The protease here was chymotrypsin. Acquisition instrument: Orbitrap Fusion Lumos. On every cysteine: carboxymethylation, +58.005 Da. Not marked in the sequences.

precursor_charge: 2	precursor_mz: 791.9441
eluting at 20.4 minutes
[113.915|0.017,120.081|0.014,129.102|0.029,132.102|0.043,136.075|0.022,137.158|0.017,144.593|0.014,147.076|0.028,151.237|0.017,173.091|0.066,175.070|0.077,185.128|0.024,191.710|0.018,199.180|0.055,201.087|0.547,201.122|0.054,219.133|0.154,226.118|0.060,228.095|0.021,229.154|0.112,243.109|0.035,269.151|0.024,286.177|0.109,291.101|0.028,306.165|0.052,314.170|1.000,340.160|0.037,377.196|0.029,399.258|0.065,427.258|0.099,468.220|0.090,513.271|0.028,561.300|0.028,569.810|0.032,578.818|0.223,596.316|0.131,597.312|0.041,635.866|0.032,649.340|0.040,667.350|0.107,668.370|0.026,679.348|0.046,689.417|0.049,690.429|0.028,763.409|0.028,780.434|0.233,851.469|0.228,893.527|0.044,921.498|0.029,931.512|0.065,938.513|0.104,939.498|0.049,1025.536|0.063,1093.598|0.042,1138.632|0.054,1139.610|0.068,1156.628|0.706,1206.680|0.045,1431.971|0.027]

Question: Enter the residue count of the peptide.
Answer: The peptide has 15 residues.

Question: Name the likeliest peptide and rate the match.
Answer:
1. AEIIPQNQKAIASSL: high, 99%

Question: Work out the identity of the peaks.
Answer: y(1) 132.10, y(2) 219.13, y(3) 306.17, y(7) 689.42, y(9) 931.51, y(11) 1156.63, y(11)++ 578.82, b(2) 201.09, b(3) 314.17, b(4) 427.26, b(10) 1093.60, b(11) 1206.68, y(2)-H2O 201.12, y(11)-NH3 1139.61, y(11)-H2O++ 569.81, a(2) 173.09, a(3) 286.18, a(4) 399.26, internal-SS-CO 147.08, internal-SS 175.07, internal-AI 185.13, internal-PQ 226.12, internal-QN 243.11, internal-PQN 340.16, internal-PQNQ 468.22, internal-PQNQK 596.32, internal-PQNQKA 667.35

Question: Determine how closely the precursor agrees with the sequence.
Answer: The computed m/z is 791.9436; the error is therefore +0.6 ppm.

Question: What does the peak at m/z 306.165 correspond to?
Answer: Ion: y(3). m/z: 306.165. Corresponds to the last 3 residues (SSL), charge 1+.

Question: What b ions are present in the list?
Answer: b2, b3, b4, b10 and b11.